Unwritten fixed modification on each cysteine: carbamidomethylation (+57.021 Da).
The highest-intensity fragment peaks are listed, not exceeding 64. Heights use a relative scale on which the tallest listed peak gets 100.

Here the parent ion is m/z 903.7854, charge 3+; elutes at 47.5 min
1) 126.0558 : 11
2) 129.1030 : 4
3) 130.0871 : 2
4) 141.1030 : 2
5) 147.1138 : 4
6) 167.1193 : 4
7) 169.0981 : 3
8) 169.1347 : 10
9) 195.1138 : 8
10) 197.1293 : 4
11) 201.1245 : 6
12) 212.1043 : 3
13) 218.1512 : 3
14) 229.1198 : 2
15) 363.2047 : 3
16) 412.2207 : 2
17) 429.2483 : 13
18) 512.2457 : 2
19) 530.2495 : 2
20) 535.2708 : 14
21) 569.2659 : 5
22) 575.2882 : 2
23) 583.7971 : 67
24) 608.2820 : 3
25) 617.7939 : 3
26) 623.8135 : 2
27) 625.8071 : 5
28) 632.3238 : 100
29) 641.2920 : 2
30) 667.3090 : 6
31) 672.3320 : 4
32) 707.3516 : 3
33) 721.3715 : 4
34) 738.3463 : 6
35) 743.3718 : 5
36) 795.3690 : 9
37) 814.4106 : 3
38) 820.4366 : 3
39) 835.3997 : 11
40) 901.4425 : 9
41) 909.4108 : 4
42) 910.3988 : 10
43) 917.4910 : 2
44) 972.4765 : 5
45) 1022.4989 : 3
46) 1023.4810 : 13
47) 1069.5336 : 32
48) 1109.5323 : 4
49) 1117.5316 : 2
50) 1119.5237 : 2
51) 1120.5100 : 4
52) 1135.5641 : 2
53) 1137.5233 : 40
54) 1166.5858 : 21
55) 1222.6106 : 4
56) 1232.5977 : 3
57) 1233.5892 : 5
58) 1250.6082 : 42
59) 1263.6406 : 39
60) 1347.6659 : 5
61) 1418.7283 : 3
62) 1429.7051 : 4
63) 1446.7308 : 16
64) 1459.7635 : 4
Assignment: DLSDVHQDLNIPVPPPASAANEPNAK
Probability correct: 99%
Competing matches: nothing close
PTMs: none
Molecular formula: C117H185N33O41
Calculated monoisotopic mass: 2708.3406 Da
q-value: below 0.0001
Source protein: Proteasome activator complex subunit 3 isoform X1 (LOC113498463, A0A7E5W0X8)
Residues: 53-78
Measured neutral mass: 2708.334 Da
Explained peaks:
y1: 147.1138
y2: 218.1512
y4: 429.2483
y6: 672.3320
y7: 743.3718
y8: 814.4106
y9: 901.4425
y10: 972.4765
y11: 1069.5336
y11^2: 535.2708
y12: 1166.5858
y12^2: 583.7971
y13: 1263.6406
y13^2: 632.3238
y15: 1459.7635
b2: 229.1198
b5: 530.2495
b6: 667.3090
b7: 795.3690
b8: 910.3988
b9: 1023.4810
b9^2: 512.2457
b10: 1137.5233
b10^2: 569.2659
b11: 1250.6082
b11^2: 625.8071
b12: 1347.6659
b13: 1446.7308
y1-H2O: 129.1030
y1-NH3: 130.0871
y4-NH3: 412.2207
y12-NH3^2: 575.2882
y13-NH3^2: 623.8135
b10-H2O: 1119.5237
b11-H2O: 1232.5977
b11-NH3: 1233.5892
b13-NH3: 1429.7051
a2: 201.1245
a10: 1109.5323
a11: 1222.6106
a13: 1418.7283
internal PA-CO: 141.1030
internal PP-CO: 167.1193
internal PA: 169.0981
internal PV-CO: 169.1347
internal PP: 195.1138
internal PV: 197.1293
internal PN: 212.1043
internal PPPA: 363.2047

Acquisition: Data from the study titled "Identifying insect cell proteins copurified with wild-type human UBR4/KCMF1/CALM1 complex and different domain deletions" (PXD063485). The biological source of the sample is Trichoplusia ni. Protein cleavage by trypsin. Fragment spectra were generated by HCD and measured on Orbitrap Exploris 480.